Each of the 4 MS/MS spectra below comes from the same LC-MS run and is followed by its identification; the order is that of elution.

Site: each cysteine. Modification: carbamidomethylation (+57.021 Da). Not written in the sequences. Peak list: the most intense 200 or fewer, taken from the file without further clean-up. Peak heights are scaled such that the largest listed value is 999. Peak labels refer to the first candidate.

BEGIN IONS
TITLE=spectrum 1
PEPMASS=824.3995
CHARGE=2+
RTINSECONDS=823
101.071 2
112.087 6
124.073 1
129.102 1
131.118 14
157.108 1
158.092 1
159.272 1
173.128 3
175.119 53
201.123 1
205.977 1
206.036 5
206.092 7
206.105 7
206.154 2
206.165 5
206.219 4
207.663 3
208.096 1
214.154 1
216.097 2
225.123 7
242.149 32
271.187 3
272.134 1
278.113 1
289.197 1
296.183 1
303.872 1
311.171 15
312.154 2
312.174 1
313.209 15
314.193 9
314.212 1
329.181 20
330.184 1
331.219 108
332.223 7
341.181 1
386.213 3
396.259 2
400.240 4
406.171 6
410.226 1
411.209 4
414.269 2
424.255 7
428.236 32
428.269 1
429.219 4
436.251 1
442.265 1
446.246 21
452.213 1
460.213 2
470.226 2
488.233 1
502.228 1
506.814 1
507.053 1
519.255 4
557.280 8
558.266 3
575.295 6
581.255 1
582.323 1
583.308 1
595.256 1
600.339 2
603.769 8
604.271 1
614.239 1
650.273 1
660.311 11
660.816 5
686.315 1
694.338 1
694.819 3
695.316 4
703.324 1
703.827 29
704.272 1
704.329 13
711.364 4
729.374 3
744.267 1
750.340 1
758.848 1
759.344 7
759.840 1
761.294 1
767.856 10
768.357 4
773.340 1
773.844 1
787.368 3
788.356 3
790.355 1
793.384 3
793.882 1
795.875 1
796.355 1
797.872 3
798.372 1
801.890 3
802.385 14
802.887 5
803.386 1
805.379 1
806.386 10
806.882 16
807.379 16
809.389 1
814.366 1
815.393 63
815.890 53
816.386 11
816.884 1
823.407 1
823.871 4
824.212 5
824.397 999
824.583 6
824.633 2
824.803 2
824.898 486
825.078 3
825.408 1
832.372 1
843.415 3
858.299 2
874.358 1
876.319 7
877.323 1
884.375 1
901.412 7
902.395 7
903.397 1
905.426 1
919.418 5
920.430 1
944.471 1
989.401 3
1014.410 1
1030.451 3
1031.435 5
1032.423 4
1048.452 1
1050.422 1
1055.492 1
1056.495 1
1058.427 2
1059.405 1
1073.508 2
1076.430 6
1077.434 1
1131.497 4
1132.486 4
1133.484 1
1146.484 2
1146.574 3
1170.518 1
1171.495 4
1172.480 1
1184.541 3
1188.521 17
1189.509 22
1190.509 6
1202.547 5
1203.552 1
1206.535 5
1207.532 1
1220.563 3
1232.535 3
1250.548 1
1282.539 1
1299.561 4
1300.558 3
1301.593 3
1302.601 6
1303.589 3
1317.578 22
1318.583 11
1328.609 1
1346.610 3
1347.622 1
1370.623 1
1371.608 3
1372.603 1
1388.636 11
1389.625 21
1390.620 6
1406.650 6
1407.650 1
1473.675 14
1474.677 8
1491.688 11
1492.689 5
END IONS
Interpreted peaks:
  175.119 y1 +R
  331.219 y2 +R
  446.246 y3 +N[+0.9840]
  805.379 y6 +TEE
  919.418 y7 +N
  460.213 y7^2+
  1206.535 y10 +GTE
  603.769 y10^2+
  660.311 y11^2+ +I
  1406.650 y12 +S
  703.827 y12^2+
  767.856 y13^2+ +Q
  242.149 b2 +LQ
  329.181 b3 +S
  442.265 b4 +I
  600.339 b6 +GT
  729.374 b7 +E
  843.415 b8 +N
  944.471 b9 +T
  1073.508 b10 +E
  1202.547 b11 +E
  1317.578 b12 +N[+0.9840]
  1473.675 b13 +R
  157.108 y1-H2O
  158.092 y1-NH3
  313.209 y2-H2O
  314.193 y2-NH3
  428.236 y3-H2O
  429.219 y3-NH3
  557.280 y4-H2O
  558.266 y4-NH3
  686.315 y5-H2O
  787.368 y6-H2O
  788.356 y6-NH3
  901.412 y7-H2O
  902.395 y7-NH3
  1030.451 y8-H2O
  1031.435 y8-NH3
  1131.497 y9-H2O
  1132.486 y9-NH3
  1188.521 y10-H2O
  1189.509 y10-NH3
  595.256 y10-NH3^2+
  1301.593 y11-H2O
  1388.636 y12-H2O
  1389.625 y12-NH3
  694.819 y12-H2O^2+
  695.316 y12-NH3^2+
  758.848 y13-H2O^2+
  759.344 y13-NH3^2+
  225.123 b2-NH3
  311.171 b3-H2O
  312.154 b3-NH3
  424.255 b4-H2O
  582.323 b6-H2O
  583.308 b6-NH3
  711.364 b7-H2O
  1055.492 b10-H2O
  1184.541 b11-H2O
  1299.561 b12-H2O
  214.154 a2
  414.269 a4
  815.393 precursor-H2O^2+
  824.397 precursor^2+
  173.128 int. SI-CO
  201.123 int. SI
  216.097 int. QS
  272.134 int. N[+0.9840]R
  101.071 immonium Q
  112.087 immonium R-NH3
  312.174 b3-H2O isotope
  314.212 y2-H2O isotope
  330.184 b3 isotope
  332.223 y2 isotope
  604.271 y10^2+ isotope
  660.816 y11^2+ isotope
  704.329 y12^2+ isotope
  759.840 y13-NH3^2+ isotope
  768.357 y13^2+ isotope
  815.890 precursor-H2O^2+ isotope
  816.386 precursor-H2O^2+ 2nd isotope
  816.884 precursor-H2O^2+ 3rd isotope
  903.397 y7-NH3 isotope
  1133.484 y9-NH3 isotope
  1190.509 y10-NH3 isotope
  1203.552 b11 isotope
  1207.532 y10 isotope
  1300.558 b12-H2O isotope
  1318.583 b12 isotope
  1390.620 y12-NH3 isotope
  1407.650 y12 isotope
  1474.677 b13 isotope
Best candidate: LQSIGTENTEEN[+0.9840]RR
Probability correct: 99%
Chemical formula: C65H110N22O28
Theoretical neutral mass: 1646.7860 Da
Bond coverage: 12 of 13
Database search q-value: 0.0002
Order taken from the database: G5-T6

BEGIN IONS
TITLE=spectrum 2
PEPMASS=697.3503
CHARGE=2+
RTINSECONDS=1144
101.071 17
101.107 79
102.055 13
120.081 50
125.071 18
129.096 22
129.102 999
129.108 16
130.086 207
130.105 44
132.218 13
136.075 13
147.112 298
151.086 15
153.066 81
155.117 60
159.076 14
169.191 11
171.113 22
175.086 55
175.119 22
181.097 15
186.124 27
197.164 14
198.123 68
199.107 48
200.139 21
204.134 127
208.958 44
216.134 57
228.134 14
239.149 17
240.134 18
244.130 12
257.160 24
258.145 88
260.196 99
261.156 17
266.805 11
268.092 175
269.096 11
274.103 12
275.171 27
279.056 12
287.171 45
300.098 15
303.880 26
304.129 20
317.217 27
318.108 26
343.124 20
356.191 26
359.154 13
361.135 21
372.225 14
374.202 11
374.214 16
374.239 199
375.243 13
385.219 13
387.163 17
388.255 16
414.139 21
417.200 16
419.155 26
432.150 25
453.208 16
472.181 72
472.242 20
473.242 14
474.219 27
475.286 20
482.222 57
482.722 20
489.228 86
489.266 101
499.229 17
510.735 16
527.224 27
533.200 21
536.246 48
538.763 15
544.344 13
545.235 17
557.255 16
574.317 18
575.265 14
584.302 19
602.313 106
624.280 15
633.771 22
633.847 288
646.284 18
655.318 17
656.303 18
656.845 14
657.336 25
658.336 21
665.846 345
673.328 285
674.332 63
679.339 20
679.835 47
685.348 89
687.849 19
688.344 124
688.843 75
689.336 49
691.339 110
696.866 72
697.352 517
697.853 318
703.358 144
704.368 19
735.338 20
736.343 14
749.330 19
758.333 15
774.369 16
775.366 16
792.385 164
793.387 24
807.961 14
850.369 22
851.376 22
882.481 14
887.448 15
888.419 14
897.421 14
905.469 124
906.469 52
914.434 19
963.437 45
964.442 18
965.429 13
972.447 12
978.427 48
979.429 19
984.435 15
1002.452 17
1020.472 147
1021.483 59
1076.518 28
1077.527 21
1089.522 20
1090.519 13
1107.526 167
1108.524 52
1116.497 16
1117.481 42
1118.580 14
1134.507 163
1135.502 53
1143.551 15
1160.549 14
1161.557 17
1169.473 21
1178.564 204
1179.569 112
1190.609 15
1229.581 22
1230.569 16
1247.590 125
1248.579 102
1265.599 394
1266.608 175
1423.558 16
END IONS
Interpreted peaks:
  147.112 y1 +K
  260.196 y2 +L
  374.239 y3 +N
  489.266 y4 +D
  691.339 y5 +W[+15.9949]
  792.385 y6 +T
  905.469 y7 +L
  1107.526 y9 +SD
  1178.564 y10 +A
  1265.599 y11 +S
  216.134 b2 +KS
  287.171 b3 +A
  374.202 b4 +S
  489.228 b5 +D
  602.313 b6 +L
  703.358 b7 +T
  510.735 b9^2+ +W[+15.9949]D
  1134.507 b10 +N
  1247.590 b11 +L
  129.102 y1-H2O
  130.086 y1-NH3
  472.242 y4-NH3
  673.328 y5-H2O
  774.369 y6-H2O
  1089.522 y9-H2O
  1160.549 y10-H2O
  198.123 b2-H2O
  199.107 b2-NH3
  356.191 b4-H2O
  584.302 b6-H2O
  685.348 b7-H2O
  1002.452 b9-H2O
  1116.497 b10-H2O
  1117.481 b10-NH3
  1229.581 b11-H2O
  1230.569 b11-NH3
  101.107 a1
  574.317 a6
  688.344 precursor-H2O^2+
  697.352 precursor^2+
  159.076 int. SA
  200.139 int. NL-CO
  228.134 int. NL
  274.103 int. ASD
  304.129 int. TW[+15.9949]
  318.108 int. W[+15.9949]D
  361.135 int. SASD
  417.200 int. SDLT
  419.155 int. TW[+15.9949]D
  432.150 int. W[+15.9949]DN
  533.200 int. TW[+15.9949]DN
  545.235 int. W[+15.9949]DNL
  130.105 y1-H2O isotope
  375.243 y3 isotope
  473.242 y4-NH3 isotope
  674.332 y5-H2O isotope
  688.843 precursor-H2O^2+ isotope
  697.853 precursor^2+ isotope
  775.366 y6-H2O isotope
  793.387 y6 isotope
  906.469 y7 isotope
  1090.519 y9-H2O isotope
  1108.524 y9 isotope
  1135.502 b10 isotope
  1161.557 y10-H2O isotope
  1179.569 y10 isotope
  1266.608 y11 isotope
Best candidate: KSASDLTW[+15.9949]DNLK
Probability correct: 90%
Chemical formula: C60H96N16O22
Theoretical neutral mass: 1392.6885 Da
Bond coverage: 11 of 11
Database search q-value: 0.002
Order taken from the database: none

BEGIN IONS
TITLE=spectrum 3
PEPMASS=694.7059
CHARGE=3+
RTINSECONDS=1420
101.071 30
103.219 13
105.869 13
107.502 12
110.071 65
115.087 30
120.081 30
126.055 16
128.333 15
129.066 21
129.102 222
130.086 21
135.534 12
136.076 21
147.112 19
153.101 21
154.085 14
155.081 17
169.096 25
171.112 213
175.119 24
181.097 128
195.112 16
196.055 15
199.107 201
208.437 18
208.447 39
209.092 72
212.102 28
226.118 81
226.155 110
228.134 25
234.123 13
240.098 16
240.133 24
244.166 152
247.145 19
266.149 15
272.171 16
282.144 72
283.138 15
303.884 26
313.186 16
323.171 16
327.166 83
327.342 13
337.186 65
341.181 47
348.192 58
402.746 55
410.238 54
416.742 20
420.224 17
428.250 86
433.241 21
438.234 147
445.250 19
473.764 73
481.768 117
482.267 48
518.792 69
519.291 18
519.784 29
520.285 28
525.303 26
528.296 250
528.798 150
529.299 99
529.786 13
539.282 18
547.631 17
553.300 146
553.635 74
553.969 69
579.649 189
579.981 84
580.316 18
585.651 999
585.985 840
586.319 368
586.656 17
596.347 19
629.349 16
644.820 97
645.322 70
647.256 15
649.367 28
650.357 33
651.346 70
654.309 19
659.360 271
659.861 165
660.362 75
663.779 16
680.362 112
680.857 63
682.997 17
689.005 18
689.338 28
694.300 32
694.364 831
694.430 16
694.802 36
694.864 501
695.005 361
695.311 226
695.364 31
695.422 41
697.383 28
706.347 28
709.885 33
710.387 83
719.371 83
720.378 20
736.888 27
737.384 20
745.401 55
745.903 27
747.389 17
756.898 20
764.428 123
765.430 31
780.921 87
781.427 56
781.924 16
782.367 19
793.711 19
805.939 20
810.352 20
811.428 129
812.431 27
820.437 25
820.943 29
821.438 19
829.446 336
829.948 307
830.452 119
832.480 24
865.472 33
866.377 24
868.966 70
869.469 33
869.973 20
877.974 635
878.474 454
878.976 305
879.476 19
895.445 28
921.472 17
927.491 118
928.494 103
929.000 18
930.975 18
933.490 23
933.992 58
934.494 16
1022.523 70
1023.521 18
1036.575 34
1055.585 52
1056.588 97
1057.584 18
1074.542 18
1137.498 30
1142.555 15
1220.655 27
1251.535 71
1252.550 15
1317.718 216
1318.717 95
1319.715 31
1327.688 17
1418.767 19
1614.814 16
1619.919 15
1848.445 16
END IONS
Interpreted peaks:
  147.112 y1 +K
  244.166 y2 +P
  428.250 y4 +PS
  697.383 y7 +PAT
  811.428 y9 +GG
  1036.575 y11 +PK
  518.792 y11^2+
  1220.655 y13 +PS
  1317.718 y14 +P
  659.360 y14^2+
  1418.767 y15 +T
  709.885 y15^2+
  745.401 y16^2+ +A
  780.921 y17^2+ +A
  829.446 y18^2+ +P
  877.974 y19^2+ +P
  129.066 b2 +GA
  226.118 b3 +P
  327.166 b4 +T
  1327.688 b15
  129.102 y1-H2O
  130.086 y1-NH3
  226.155 y2-H2O
  313.186 y3-H2O
  410.238 y4-H2O
  680.362 y7-NH3
  553.300 y12-H2O^2+
  650.357 y14-H2O^2+
  736.888 y16-NH3^2+
  820.437 y18-H2O^2+
  820.943 y18-NH3^2+
  868.966 y19-H2O^2+
  101.071 a2
  212.102 int. GGP
  240.133 int. PAA
  266.149 int. PPA
  282.144 int. PPS
  283.138 int. GGPA
  337.186 int. PPAA
  341.181 int. PAAT
  438.234 int. PPAAT
  519.291 y11^2+ isotope
  659.861 y14^2+ isotope
  660.362 y14^2+ 2nd isotope
  710.387 y15^2+ isotope
  737.384 y16-NH3^2+ isotope
  745.903 y16^2+ isotope
  781.427 y17^2+ isotope
  781.924 y17^2+ 2nd isotope
  812.431 y9 isotope
  821.438 y18-NH3^2+ isotope
  829.948 y18^2+ isotope
  830.452 y18^2+ 2nd isotope
  869.469 y19-H2O^2+ isotope
  869.973 y19-H2O^2+ 2nd isotope
  878.474 y19^2+ isotope
  878.976 y19^2+ 2nd isotope
  879.476 y19^2+ 3rd isotope
  1318.717 y14 isotope
  1319.715 y14 2nd isotope
Best candidate: GAPTPPAATPPSPKGGPATPSPK with an M+1 precursor
Probability correct: 99%
Chemical formula: C93H149N25O29
Theoretical neutral mass: 2080.0953 Da
Bond coverage: 16 of 22
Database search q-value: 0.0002
Order taken from the database: G1-A2, P11-S12, P13-K14, P17-T19, P20-S21

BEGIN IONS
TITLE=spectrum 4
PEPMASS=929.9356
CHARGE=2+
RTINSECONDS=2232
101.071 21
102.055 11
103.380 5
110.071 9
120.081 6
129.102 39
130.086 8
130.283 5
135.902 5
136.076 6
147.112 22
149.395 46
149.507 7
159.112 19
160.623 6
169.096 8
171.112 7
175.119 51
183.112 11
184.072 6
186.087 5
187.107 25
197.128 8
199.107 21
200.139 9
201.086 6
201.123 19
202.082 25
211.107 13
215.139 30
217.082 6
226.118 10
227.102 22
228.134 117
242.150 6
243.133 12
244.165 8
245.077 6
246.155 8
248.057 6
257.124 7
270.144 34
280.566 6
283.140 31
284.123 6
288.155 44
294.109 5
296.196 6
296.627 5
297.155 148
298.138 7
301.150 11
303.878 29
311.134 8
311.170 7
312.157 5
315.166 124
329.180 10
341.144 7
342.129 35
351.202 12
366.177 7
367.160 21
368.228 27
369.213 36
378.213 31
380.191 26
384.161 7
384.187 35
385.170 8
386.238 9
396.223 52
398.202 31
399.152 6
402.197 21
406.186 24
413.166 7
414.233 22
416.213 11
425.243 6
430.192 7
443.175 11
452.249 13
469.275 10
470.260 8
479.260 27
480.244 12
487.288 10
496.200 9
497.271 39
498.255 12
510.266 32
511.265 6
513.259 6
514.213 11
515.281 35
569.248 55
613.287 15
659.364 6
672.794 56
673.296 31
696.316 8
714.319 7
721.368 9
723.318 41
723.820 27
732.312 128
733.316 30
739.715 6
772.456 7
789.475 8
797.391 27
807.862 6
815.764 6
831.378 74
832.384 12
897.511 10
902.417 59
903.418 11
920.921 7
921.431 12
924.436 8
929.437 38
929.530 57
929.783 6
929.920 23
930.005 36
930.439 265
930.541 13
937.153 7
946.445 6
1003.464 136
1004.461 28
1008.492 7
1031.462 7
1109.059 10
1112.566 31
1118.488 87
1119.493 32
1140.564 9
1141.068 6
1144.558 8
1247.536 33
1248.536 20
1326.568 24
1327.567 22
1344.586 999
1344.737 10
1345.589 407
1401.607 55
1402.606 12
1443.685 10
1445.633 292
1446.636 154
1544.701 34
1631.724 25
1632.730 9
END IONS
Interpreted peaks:
  175.119 y1 +R
  246.155 y2 +A
  406.186 y3 +C
  569.248 y4 +Y
  732.312 y5 +Y
  831.378 y6 +V
  902.417 y7 +A
  1003.464 y8 +T
  1118.488 y9 +D
  1247.536 y10 +E
  1344.586 y11 +P
  672.794 y11^2+
  1445.633 y12 +T
  723.318 y12^2+
  1544.701 y13 +V
  1631.724 y14 +S
  228.134 b2 +LN
  315.166 b3 +S
  414.233 b4 +V
  515.281 b5 +T
  1326.568 y11-H2O
  714.319 y12-H2O^2+
  807.862 y14-NH3^2+
  211.107 b2-NH3
  297.155 b3-H2O
  298.138 b3-NH3
  396.223 b4-H2O
  497.271 b5-H2O
  498.255 b5-NH3
  200.139 a2
  386.238 a4
  487.288 a5
  920.921 precursor-H2O^2+
  159.112 int. SV-CO
  169.096 int. SV-H2O
  171.112 int. AV
  183.112 int. VT-H2O
  184.072 int. NS-H2O
  187.107 int. SV
  199.107 int. TP
  201.123 int. VT
  202.082 int. NS
  217.082 int. DT
  227.102 int. PE
  245.077 int. ED
  270.144 int. SVT-H2O
  283.140 int. NSV-H2O
  288.155 int. SVT
  301.150 int. NSV
  342.129 int. PED
  402.197 int. NSVT
  443.175 int. TPED
  514.213 int. PEDTA
  102.055 immonium E
  136.076 immonium Y
  673.296 y11^2+ isotope
  723.820 y12^2+ isotope
  733.316 y5 isotope
  832.384 y6 isotope
  903.418 y7 isotope
  1004.461 y8 isotope
  1119.493 y9 isotope
  1248.536 y10 isotope
  1327.567 y11-H2O isotope
  1345.589 y11 isotope
  1446.636 y12 isotope
  1632.730 y14 isotope
Best candidate: LNSVTPEDTAVYYCAR
Probability correct: 99%
Chemical formula: C80H123N21O28S
Theoretical neutral mass: 1857.8567 Da
Bond coverage: 14 of 15
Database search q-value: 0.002
Termini: one end was not made by the enzyme
Order taken from the database: L1-N2

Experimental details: The biological material was derived from Homo sapiens. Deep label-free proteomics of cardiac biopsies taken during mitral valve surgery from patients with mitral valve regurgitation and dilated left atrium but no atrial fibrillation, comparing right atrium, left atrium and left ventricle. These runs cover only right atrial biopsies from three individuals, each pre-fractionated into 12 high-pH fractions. Conditions of this sample: material: right atrium biopsy; clinical group: mitral valve regurgitation; fraction: 8. Protein cleavage by trypsin. The mass spectrometer used was Q Exactive, with HCD as the fragmentation method.